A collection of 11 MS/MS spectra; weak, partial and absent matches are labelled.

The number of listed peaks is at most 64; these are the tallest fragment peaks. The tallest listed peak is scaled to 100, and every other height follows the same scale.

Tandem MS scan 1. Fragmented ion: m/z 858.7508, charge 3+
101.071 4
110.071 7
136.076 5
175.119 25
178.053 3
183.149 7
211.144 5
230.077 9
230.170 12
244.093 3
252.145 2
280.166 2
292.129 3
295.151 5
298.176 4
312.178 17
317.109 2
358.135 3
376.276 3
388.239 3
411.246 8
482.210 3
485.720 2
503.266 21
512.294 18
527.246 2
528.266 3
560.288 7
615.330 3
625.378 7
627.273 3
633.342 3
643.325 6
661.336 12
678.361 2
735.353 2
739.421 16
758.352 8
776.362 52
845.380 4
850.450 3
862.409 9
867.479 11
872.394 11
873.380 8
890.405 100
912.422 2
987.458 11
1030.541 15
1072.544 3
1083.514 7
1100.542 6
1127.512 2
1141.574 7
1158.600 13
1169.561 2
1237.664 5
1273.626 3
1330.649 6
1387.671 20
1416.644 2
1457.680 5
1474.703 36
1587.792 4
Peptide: [TMT6plex]-GTDGTDNPLSGGDQYQNITVHR, 99%
Identified fragments: [(101.07, "Q immonium"), (110.07, "H immonium"), (136.08, "Y immonium"), (175.12, "y1"), (183.15, "PL-CO internal"), (211.14, "PL internal"), (230.08, "DN internal"), (230.17, "cleaved tag"), (244.09, "DQ internal"), (280.17, "PLS-H2O internal"), (292.13, "QY internal"), (295.15, "y2-NH3"), (298.18, "PLS internal"), (312.18, "y2"), (317.11, "SGGD internal"), (358.14, "GGDQ internal"), (388.24, "b2"), (411.25, "y3"), (503.27, "b3"), (512.29, "y4"), (527.25, "PLSGGD internal"), (560.29, "b4"), (625.38, "y5"), (633.34, "a5"), (643.33, "b5-H2O"), (661.34, "b5"), (739.42, "y6"), (758.35, "b6-H2O"), (776.36, "b6"), (850.45, "y7-NH3"), (862.41, "a7"), (867.48, "y7"), (872.39, "b7-H2O"), (873.38, "b7-NH3"), (890.41, "b7"), (987.46, "b8"), (1030.54, "y8"), (1072.54, "a9"), (1083.51, "b9-NH3"), (1100.54, "b9"), (1141.57, "y9-NH3"), (1158.60, "y9"), (1169.56, "b10-H2O"), (1273.63, "y10"), (1330.65, "y11"), (1387.67, "y12"), (1416.64, "b13"), (1457.68, "y13-NH3"), (1474.70, "y13"), (1587.79, "y14")]

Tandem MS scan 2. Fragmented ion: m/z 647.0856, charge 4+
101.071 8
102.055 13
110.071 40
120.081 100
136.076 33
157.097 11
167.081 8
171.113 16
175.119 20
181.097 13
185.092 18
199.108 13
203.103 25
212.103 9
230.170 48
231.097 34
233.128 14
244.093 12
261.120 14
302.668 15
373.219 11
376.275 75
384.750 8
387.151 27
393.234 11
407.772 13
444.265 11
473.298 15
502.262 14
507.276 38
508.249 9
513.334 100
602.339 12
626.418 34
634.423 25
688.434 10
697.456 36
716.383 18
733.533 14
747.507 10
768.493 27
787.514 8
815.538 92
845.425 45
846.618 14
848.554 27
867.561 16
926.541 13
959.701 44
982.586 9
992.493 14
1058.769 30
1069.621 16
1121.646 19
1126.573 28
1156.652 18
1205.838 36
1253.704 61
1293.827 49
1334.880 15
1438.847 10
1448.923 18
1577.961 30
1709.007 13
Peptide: GGPGSAVSPYPTFNPSSDVAALHK[TMT6plex], 90%
Identified fragments: [(110.07, "H immonium"), (120.08, "F immonium"), (136.08, "Y immonium"), (212.10, "b3"), (230.17, "cleaved tag"), (376.28, "y1"), (384.75, "y5^2"), (387.15, "PSSD internal"), (508.25, "b7-H2O"), (513.33, "y2"), (626.42, "y3"), (697.46, "y4"), (768.49, "y5"), (867.56, "y6"), (982.59, "y7"), (1069.62, "y8"), (1156.65, "y9"), (1253.70, "y10")]

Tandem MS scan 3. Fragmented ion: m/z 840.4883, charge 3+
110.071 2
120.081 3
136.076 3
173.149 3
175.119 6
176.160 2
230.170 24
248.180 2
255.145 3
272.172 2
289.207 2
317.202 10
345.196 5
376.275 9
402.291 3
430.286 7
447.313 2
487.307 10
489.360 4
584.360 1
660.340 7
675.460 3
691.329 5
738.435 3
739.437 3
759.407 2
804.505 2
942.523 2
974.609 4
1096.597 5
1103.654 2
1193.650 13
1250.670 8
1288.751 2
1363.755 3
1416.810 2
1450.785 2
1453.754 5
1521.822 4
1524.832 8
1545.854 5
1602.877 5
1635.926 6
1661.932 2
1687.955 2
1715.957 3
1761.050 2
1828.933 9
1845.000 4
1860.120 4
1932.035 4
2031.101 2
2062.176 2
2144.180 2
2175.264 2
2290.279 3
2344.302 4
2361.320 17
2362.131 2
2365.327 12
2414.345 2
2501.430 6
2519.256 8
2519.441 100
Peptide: [TMT6plex]-N[Deamidated]LSDVATK[TMT6plex]QEGLESVLK[TMT6plex], 99%
Identified fragments: [(230.17, "cleaved tag"), (317.20, "a1"), (345.20, "b1"), (376.28, "y1"), (430.29, "a2"), (489.36, "y2"), (660.34, "b4"), (675.46, "y4"), (759.41, "b5"), (804.51, "y5"), (974.61, "y7"), (1103.65, "y8"), (1288.75, "b8"), (1416.81, "b9"), (1545.85, "b10"), (1602.88, "b11"), (1687.96, "a12"), (1715.96, "b12"), (1761.05, "y12"), (1845.00, "b13"), (1860.12, "y13"), (1932.04, "b14"), (2031.10, "b15"), (2062.18, "y15"), (2144.18, "b16"), (2175.26, "y16"), (2519.44, "precursor")]

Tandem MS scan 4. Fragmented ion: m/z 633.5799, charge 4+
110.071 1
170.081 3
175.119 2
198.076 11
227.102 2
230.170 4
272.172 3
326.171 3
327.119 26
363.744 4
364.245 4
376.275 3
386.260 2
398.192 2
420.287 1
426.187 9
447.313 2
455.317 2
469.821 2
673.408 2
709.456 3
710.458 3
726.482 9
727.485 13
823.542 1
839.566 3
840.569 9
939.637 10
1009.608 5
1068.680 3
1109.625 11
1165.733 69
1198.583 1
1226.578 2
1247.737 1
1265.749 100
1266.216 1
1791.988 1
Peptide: [TMT6plex]-SNVC[Carbamidomethyl]IN[Deamidated]GNHVYLEQPEAK[TMT6plex], 40%; [TMT6plex]-SNVC[Carbamidomethyl]INGN[Deamidated]HVYLEQPEAK[TMT6plex], 10%; [TMT6plex]-SN[Deamidated]VC[Carbamidomethyl]INGNHVYLEQPEAK[TMT6plex], 5%
Identified fragments, taking the likeliest candidate: [(110.07, "H immonium"), (230.17, "cleaved tag"), (376.28, "y1"), (447.31, "y2"), (673.41, "y4"), (1198.58, "a9"), (1226.58, "b9")]

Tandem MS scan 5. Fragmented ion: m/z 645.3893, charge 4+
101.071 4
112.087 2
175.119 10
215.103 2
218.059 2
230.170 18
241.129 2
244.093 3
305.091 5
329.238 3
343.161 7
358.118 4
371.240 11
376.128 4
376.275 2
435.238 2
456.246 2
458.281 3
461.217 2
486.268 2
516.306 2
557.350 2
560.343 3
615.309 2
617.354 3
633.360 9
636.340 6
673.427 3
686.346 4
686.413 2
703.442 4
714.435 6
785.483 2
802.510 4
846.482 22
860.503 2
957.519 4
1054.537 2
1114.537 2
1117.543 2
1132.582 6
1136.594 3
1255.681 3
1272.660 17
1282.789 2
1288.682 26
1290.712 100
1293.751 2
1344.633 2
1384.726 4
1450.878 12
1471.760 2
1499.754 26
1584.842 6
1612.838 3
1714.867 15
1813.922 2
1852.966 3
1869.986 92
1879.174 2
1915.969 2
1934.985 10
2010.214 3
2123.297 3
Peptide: VDQIIMAK[TMT6plex]PAGGPK[TMT6plex]PPSGK[TMT6plex], 90%
Identified fragments: [(101.07, "Q immonium"), (215.10, "b2"), (230.17, "cleaved tag"), (343.16, "b3"), (376.28, "y1"), (456.25, "b4"), (714.44, "y5"), (1282.79, "y9"), (1450.88, "y11"), (1879.17, "y13"), (2010.21, "y14"), (2123.30, "y15")]

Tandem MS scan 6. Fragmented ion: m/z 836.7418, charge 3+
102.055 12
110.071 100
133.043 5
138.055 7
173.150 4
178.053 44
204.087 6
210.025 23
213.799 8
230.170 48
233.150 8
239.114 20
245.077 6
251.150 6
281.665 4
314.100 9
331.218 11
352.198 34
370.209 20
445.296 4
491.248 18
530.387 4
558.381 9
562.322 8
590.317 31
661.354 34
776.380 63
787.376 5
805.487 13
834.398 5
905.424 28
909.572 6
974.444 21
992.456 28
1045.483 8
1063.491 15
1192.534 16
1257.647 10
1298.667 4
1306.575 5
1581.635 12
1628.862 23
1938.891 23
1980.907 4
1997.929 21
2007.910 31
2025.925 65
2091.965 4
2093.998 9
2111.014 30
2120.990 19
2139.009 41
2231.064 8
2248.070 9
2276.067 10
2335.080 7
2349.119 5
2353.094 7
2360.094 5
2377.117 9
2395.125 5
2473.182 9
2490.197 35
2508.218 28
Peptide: [TMT6plex]-TC[Carbamidomethyl]VADESAENC[Carbamidomethyl]DK[TMT6plex]SLHTL, 99%
Identified fragments: [(102.06, "E immonium"), (110.07, "H immonium"), (133.04, "C(cam) immonium"), (230.17, "cleaved tag"), (233.15, "y2"), (239.11, "HT internal"), (245.08, "DE internal"), (251.15, "LH internal"), (331.22, "b1"), (352.20, "y3-H2O"), (370.21, "y3"), (445.30, "K[TMT6plex]S internal"), (491.25, "b2"), (558.38, "K[TMT6plex]SL internal"), (562.32, "a3"), (590.32, "b3"), (661.35, "b4"), (776.38, "b5"), (905.42, "b6"), (909.57, "y6-H2O"), (974.44, "b7-H2O"), (992.46, "b7"), (1045.48, "b8-H2O"), (1063.49, "b8"), (1192.53, "b9"), (1298.67, "y9-H2O"), (1306.58, "b10"), (1581.64, "b12"), (1938.89, "b13"), (1997.93, "a14"), (2007.91, "b14-H2O"), (2025.93, "b14"), (2111.01, "a15"), (2120.99, "b15-H2O"), (2139.01, "b15"), (2248.07, "a16"), (2276.07, "b16"), (2349.12, "a17"), (2360.09, "b17-NH3"), (2377.12, "b17"), (2508.22, "precursor")]

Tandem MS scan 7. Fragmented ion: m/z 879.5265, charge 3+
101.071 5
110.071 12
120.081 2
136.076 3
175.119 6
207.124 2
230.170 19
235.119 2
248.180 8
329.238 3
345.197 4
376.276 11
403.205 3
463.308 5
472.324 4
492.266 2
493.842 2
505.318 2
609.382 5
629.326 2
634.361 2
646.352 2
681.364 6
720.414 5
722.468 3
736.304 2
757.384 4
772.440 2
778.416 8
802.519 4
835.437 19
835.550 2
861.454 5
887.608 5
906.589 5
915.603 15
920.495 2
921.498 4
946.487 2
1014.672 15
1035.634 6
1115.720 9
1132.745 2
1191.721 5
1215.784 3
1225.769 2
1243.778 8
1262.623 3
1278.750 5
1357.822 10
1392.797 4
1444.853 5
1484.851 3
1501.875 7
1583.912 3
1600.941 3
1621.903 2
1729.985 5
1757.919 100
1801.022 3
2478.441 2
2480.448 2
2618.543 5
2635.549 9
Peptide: [TMT6plex]-NK[TMT6plex]TLVTQNSGVEALIHAILR selected as M+1, 99%
Identified fragments: [(101.07, "Q immonium"), (110.07, "H immonium"), (175.12, "y1"), (230.17, "cleaved tag"), (472.32, "y4"), (609.38, "y5"), (722.47, "y6"), (802.52, "b3"), (835.55, "y7"), (887.61, "a4"), (906.59, "y8"), (915.60, "b4"), (1014.67, "b5"), (1035.63, "y9"), (1115.72, "b6"), (1191.72, "y11"), (1215.78, "a7"), (1225.77, "b7-H2O"), (1243.78, "b7"), (1278.75, "y12"), (1357.82, "b8"), (1392.80, "y13"), (1444.85, "b9"), (1484.85, "b10-NH3"), (1501.88, "b10"), (1583.91, "b11-NH3"), (1600.94, "b11"), (1621.90, "y15"), (1729.99, "b12"), (1801.02, "b13")]

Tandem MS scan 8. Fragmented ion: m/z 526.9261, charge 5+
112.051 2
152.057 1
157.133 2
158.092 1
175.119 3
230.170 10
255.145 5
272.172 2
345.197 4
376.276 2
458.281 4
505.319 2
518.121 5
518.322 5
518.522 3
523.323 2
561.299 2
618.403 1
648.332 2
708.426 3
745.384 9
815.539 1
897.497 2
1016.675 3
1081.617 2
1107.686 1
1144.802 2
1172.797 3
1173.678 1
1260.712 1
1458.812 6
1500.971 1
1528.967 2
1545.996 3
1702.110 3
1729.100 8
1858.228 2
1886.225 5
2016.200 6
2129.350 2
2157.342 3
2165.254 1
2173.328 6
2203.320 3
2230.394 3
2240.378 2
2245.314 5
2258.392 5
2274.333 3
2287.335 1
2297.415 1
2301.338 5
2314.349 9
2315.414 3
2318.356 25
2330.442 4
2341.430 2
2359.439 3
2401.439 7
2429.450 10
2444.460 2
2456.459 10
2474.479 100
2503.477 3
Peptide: [TMT6plex]-IDK[TMT6plex]K[TMT6plex]PTSAK[TMT6plex]PSSTTPR, 99%
Identified fragments: [(158.09, "y1-NH3"), (175.12, "y1"), (230.17, "cleaved tag"), (255.15, "y2-NH3"), (272.17, "y2"), (458.28, "b2"), (523.32, "precursor-H2O^5"), (561.30, "y5"), (648.33, "y6"), (745.38, "y7"), (815.54, "b3"), (1144.80, "a4"), (1172.80, "b4"), (1173.68, "y9"), (1260.71, "y10"), (1458.81, "y12"), (1500.97, "a8"), (1528.97, "b8"), (1858.23, "a9"), (1886.23, "b9"), (2129.35, "a12"), (2157.34, "b12"), (2173.33, "y14"), (2230.39, "a13"), (2240.38, "b13-H2O"), (2258.39, "b13"), (2341.43, "b14-H2O"), (2359.44, "b14")]

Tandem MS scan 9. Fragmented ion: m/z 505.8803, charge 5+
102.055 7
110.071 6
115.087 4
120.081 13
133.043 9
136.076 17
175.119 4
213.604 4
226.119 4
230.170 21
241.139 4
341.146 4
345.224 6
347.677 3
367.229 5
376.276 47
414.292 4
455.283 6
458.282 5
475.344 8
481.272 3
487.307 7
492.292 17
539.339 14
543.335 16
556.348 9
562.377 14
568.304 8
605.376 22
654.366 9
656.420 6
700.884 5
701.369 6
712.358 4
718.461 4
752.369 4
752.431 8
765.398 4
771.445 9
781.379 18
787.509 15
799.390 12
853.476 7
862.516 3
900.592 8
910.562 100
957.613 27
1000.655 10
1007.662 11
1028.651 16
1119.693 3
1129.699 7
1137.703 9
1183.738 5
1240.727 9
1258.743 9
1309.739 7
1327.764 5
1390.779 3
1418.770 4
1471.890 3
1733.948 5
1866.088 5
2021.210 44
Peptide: [TMT6plex]-AK[TMT6plex]ELGATEC[Carbamidomethyl]INPQDYK[TMT6plex] selected as M+1, 99%
Identified fragments: [(102.06, "E immonium"), (133.04, "C(cam) immonium"), (136.08, "Y immonium"), (230.17, "cleaved tag"), (341.15, "PQD internal"), (376.28, "y1"), (539.34, "y2"), (556.35, "b7-H2O^2"), (654.37, "y3"), (700.88, "b9-H2O^2"), (701.37, "b9-NH3^2"), (765.40, "y4-NH3"), (787.51, "b3"), (900.59, "b4"), (957.61, "b5"), (1000.66, "a6"), (1028.65, "b6"), (1129.70, "b7"), (1240.73, "b8-H2O"), (1258.74, "b8"), (1390.78, "a9"), (1418.77, "b9")]

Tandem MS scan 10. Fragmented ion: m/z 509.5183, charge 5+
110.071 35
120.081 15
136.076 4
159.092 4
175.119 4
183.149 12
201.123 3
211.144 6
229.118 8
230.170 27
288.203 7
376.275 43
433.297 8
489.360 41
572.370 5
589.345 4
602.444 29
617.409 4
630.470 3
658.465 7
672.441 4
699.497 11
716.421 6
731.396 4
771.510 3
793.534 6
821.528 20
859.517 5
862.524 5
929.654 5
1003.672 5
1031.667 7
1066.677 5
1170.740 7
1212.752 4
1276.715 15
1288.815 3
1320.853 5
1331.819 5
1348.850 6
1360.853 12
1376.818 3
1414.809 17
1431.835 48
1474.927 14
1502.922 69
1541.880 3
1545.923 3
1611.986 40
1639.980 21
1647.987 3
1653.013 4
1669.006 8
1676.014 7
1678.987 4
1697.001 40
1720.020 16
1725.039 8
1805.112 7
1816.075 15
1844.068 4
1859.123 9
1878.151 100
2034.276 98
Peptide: [TMT6plex]-GSK[TMT6plex]PVRPPAPGHGFPLIK[TMT6plex] selected as M+1, 90%
Identified fragments: [(110.07, "H immonium"), (120.08, "F immonium"), (230.17, "cleaved tag"), (376.28, "y1"), (489.36, "y2"), (589.35, "y9-NH3^2"), (602.44, "y3"), (699.50, "y4"), (1066.68, "b6-NH3"), (1320.85, "a9"), (1331.82, "b9-NH3"), (1348.85, "b9"), (1474.93, "a11"), (1502.92, "b11"), (1611.99, "a12"), (1639.98, "b12"), (1669.01, "a13"), (1678.99, "b13-H2O"), (1697.00, "b13"), (1816.08, "a14"), (1844.07, "b14")]

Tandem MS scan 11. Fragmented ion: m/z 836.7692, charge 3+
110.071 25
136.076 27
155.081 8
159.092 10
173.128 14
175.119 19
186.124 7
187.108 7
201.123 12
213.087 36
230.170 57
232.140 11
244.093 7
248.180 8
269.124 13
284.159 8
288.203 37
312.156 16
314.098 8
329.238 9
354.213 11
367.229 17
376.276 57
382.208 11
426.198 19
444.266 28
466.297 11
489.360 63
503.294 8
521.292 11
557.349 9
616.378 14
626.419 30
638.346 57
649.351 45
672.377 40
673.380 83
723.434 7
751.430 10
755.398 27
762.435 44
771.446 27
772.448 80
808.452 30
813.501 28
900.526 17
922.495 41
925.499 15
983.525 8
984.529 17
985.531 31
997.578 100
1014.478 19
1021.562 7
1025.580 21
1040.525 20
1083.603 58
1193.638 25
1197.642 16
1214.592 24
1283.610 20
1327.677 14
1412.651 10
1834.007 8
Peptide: [TMT6plex]-AGYQLYDNEEVPGGGIITGIGR, 99%
Identified fragments: [(136.08, "Y immonium"), (175.12, "y1"), (230.17, "cleaved tag"), (232.14, "y2"), (269.12, "PGGG internal"), (382.21, "PGGGI internal"), (503.29, "y5"), (521.29, "b3"), (616.38, "y6"), (649.35, "b4"), (762.44, "b5"), (900.53, "y10"), (925.50, "b6"), (997.58, "y11"), (1040.53, "b7"), (1283.61, "b9"), (1412.65, "b10")]

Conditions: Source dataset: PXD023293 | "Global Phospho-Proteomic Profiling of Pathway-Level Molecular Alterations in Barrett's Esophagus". The biological source of the sample is Homo sapiens. Cleaved with trypsin. The measurements were made on Q Exactive HF-X. Fragment peaks have been charge-reduced to 1+ wherever their charge could be determined.